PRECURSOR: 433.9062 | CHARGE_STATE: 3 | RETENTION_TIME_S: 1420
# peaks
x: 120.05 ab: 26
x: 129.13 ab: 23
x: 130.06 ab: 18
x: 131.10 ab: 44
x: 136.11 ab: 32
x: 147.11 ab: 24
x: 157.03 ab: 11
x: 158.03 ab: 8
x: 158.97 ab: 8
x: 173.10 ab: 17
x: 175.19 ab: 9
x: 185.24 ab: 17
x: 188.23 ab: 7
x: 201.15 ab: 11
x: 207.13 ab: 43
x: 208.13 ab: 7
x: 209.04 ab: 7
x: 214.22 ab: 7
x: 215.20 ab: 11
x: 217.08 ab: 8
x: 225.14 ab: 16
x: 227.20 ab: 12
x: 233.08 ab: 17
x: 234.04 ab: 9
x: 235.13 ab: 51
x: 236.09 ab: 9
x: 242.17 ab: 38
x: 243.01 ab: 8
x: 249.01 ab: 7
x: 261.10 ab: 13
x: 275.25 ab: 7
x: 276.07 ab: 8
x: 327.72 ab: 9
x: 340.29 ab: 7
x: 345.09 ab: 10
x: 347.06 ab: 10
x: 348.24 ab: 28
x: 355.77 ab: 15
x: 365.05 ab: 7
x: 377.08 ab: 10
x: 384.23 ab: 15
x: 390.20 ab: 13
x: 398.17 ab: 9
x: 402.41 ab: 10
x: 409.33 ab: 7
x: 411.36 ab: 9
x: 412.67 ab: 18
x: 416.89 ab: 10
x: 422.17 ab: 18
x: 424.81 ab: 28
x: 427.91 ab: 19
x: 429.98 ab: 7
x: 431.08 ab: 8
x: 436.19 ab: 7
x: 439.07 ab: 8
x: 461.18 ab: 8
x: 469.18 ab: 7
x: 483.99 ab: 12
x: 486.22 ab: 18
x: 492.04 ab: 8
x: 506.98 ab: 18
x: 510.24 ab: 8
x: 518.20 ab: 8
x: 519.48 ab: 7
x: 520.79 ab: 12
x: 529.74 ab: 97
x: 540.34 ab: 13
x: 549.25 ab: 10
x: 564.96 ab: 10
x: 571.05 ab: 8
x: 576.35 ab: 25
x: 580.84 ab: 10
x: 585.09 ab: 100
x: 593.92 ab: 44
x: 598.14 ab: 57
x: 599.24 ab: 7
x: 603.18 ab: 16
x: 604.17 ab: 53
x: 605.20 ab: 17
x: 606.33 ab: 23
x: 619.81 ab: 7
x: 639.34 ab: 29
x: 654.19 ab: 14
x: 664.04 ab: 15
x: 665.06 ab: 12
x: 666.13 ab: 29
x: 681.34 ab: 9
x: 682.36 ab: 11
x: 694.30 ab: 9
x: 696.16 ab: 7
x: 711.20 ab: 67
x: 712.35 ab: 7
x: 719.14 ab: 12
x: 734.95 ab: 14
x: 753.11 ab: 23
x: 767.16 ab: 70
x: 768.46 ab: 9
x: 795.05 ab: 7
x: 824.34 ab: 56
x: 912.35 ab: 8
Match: LQSFIINHAEK
Confidence: confident, 99%
Mods: none
Cleavages seen: 10 of 10
Observed mass: 1298.697 Da
Residues whose order the peaks leave open: none
Fragment ions: {"y1": 147.11, "y2": 276.07, "y3": 347.06, "y4": 483.99, "y5": 598.14, "y6": 711.20, "y7": 824.34, "y7++": 412.67, "y8++": 486.22, "y9++": 529.74, "y10++": 593.92, "b2": 242.17, "precursor-H2O+++": 427.91, "Imm-F": 120.05, "y5 isotope": 599.24, "y6 isotope": 712.35}

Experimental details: The enzyme used for digestion was trypsin. The instrument in this experiment was Orbitrap Fusion Lumos; ions were fragmented by HCD. The fragment scans are low resolution (about ±0.5 m/z).